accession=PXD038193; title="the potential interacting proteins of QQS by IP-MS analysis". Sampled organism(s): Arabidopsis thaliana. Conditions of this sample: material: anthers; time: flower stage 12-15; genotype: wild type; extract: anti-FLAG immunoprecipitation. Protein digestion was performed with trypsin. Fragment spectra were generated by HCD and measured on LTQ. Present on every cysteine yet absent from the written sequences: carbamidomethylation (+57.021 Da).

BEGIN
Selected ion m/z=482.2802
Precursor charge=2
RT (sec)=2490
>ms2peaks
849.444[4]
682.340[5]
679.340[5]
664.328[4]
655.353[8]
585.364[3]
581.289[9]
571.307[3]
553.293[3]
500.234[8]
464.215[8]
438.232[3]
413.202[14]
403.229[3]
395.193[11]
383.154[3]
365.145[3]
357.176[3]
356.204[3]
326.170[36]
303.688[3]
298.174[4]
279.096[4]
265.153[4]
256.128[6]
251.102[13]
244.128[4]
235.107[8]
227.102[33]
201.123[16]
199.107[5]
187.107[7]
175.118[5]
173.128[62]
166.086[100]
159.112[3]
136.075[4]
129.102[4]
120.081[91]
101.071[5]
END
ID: DYLALLQK 40%
Fragment matches: [(101.071, "imm. Q"), (129.102, "y(1)-H2O"), (136.075, "imm. Y"), (251.102, "a(2)"), (279.096, "b(2)")]
Further peaks fit a co-eluting peptide: RAQLGEIFELDR (3+), giving y(1) 175.118, b(3) 356.204, y(3) 403.229, b(6) 655.353, y(5) 679.340